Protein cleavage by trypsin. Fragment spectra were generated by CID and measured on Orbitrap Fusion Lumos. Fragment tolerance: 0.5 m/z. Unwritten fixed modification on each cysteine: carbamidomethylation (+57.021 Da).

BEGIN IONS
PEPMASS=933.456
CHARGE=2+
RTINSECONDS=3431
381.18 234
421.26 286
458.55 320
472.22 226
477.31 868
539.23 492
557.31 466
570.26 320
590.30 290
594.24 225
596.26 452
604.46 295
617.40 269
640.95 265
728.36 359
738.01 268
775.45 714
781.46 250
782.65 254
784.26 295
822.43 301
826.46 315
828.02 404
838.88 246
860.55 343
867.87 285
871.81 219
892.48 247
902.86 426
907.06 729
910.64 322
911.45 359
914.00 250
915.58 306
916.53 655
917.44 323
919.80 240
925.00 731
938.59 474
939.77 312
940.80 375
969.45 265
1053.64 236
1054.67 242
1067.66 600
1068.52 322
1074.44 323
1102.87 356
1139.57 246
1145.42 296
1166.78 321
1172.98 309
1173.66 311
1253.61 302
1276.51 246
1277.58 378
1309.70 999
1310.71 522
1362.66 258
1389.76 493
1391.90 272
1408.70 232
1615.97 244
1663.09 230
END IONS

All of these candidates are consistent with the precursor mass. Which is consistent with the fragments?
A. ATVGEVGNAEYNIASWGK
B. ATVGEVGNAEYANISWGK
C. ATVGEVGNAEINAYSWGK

Answer: B

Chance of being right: 0.99
Peak labels:
y4	477.31
b6	557.31
y5	590.30
b8	728.36
y7	775.45
b9-H2O	781.46
y8	938.59
y8+i	939.77
y9	1067.66
y9+i	1068.52
b13	1276.51
y12	1309.70
y12+i	1310.71
b14	1389.76
y13	1408.70